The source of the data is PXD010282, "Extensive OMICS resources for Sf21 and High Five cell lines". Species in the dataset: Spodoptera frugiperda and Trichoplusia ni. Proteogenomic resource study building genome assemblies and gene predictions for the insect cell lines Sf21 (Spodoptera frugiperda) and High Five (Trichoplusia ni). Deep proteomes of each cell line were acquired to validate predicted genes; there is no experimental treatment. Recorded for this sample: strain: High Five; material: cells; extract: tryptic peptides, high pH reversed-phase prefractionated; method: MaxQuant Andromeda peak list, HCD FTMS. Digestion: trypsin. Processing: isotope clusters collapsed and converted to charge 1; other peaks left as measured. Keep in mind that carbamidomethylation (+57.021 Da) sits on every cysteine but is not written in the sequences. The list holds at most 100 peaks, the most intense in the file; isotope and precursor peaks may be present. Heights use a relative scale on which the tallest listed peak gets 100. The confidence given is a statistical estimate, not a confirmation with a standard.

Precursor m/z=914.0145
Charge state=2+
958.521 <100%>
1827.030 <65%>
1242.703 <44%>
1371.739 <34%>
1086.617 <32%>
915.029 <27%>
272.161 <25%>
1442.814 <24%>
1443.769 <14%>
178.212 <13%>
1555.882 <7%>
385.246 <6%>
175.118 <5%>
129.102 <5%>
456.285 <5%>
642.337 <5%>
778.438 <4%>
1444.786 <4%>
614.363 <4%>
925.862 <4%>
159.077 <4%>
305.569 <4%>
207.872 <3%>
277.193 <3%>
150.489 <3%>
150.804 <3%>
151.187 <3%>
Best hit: SAILAEGVKPTLTELER 99%
Chemical formula: C80H139N21O27
Theoretical neutral mass: 1826.0149 Da
Intensity explained: 80%
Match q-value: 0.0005
Neutral mass: 1826.014 Da
Termini: one end was not made by the enzyme
Residues the ladder does not order: S1-A2, P10-E16
Assignments: 175.12 -> y(1), 958.52 -> y(8), 1086.62 -> y(9), 1242.70 -> y(11), 1371.74 -> y(12), 1442.81 -> y(13), 1555.88 -> y(14), 778.44 -> y(14)^2+, 159.08 -> b(2), 272.16 -> b(3), 385.25 -> b(4), 456.29 -> b(5), 642.34 -> b(7), 1827.03 -> parent